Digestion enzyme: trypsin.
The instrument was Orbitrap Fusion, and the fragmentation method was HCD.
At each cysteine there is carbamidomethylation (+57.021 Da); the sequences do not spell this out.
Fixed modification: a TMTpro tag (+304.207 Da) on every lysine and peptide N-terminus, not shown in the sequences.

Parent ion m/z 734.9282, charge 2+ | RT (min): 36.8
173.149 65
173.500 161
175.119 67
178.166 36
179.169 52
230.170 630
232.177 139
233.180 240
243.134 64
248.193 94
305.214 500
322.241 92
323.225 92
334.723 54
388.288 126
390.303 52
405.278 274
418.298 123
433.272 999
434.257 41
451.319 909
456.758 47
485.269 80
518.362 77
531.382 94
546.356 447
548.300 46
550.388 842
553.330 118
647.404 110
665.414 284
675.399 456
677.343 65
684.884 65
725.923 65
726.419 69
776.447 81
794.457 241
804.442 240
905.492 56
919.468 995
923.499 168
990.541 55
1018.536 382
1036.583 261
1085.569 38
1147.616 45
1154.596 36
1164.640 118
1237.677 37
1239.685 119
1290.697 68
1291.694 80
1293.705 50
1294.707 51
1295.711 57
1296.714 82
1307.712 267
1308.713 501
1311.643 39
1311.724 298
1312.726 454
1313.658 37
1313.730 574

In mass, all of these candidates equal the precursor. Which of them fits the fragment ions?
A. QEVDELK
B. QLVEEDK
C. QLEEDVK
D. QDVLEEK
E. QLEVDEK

It's C: QLEEDVK. Matched fragment ions of the b and y series: 4 for A, 6 for B, 12 for C, 5 for D and 8 for E.

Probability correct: 0.99
Fragment matches: 451.319 y1, 550.388 y2, 665.414 y3, 794.457 y4, 923.499 y5, 1036.583 y6, 433.272 b1, 546.356 b2, 675.399 b3, 804.442 b4, 919.468 b5, 1018.536 b6, 776.447 y4-H2O, 905.492 y5-H2O, 405.278 a1, 518.362 a2, 647.404 a3, 990.541 a6, 725.923 parent-H2O²⁺, 726.419 parent-NH3²⁺, 243.134 internal LE, 305.214 whole tag